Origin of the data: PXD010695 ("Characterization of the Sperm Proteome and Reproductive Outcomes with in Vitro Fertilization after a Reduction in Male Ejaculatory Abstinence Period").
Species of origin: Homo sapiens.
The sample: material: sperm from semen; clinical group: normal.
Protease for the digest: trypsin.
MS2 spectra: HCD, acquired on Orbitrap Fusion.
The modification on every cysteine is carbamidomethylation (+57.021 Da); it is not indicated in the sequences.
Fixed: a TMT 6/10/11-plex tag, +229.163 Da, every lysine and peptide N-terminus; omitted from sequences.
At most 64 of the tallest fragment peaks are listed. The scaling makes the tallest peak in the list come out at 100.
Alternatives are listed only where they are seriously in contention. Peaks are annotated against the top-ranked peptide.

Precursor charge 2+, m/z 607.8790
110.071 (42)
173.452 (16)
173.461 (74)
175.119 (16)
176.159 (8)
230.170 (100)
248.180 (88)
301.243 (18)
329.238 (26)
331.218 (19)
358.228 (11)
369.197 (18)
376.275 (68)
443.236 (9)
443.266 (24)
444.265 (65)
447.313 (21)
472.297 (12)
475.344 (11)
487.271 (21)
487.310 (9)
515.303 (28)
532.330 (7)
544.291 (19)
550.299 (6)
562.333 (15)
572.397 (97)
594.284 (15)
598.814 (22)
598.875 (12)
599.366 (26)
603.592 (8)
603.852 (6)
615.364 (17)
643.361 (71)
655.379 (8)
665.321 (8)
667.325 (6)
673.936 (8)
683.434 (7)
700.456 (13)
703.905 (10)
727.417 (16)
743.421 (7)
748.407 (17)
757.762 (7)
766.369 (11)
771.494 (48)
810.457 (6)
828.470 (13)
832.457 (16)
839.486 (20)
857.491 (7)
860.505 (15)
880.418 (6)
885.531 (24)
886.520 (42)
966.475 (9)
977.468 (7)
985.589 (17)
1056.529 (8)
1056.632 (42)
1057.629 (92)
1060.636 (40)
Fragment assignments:
cleaved tag 230.170
a1 301.243
b1 329.238
y1 376.275
b2 444.265
y2 475.344
a3 487.310
b3 515.303
y3 572.397
prec-H2O++ 598.875
prec-NH3++ 599.366
a4 615.364
b4 643.361
y4-NH3 683.434
y4 700.456
y5 771.494
b6 839.486
y6 886.520
Possible peptides:
1. VDAQPVK (99%)
Modifications: only the fixed ones; Formula: C49[13C]8H97N11[15N]2O15; Monoisotopic mass: 1213.7436 Da; Explained intensity: 44%; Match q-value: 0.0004; Source protein: Deoxyhypusine synthase (DHPS, P49366); Protein's organism: Homo sapiens; Residues whose order the peaks leave open: none